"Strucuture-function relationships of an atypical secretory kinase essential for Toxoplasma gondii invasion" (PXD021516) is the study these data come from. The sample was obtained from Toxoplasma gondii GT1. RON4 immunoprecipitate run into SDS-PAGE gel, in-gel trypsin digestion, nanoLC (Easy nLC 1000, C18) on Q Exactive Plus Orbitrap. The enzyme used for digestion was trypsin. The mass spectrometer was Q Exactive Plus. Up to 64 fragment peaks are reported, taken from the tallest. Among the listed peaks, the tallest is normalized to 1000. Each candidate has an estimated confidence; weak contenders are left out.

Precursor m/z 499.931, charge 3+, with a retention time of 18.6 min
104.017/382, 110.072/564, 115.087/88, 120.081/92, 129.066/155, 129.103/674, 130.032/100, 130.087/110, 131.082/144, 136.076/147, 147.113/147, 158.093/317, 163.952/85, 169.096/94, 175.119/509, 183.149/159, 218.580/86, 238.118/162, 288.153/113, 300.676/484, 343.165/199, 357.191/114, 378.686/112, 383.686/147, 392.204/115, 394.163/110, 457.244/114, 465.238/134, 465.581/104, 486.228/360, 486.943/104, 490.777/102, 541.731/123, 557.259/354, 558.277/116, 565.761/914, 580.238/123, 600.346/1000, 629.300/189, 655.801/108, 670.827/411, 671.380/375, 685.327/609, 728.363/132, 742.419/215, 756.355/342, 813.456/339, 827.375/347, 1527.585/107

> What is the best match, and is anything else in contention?
RAEEAQAAAPQTVR
Estimated confidence: high, 99%

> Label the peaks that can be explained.
158.093 [y1-NH3], 169.096 [internal AP], 175.119 [y1], 300.676 [y5(2+)], 343.165 [b6(2+)], 357.191 [b3], 378.686 [b7(2+)], 486.228 [b4], 557.259 [b5], 600.346 [y5], 671.380 [y6], 685.327 [b6], 728.363 [a7], 742.419 [y7], 756.355 [b7], 813.456 [y8]

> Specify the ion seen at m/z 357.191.
For m/z 357.191, the assignment is b3: the first 3 residues (RAE), charge 1+.

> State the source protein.
WD domain, G-beta repeat-containing protein (TGGT1_232380, S7V2N8), residues 232 to 245.

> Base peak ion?
That peak, m/z 600.346, is y5: the last 5 residues (PQTVR), charge 1+.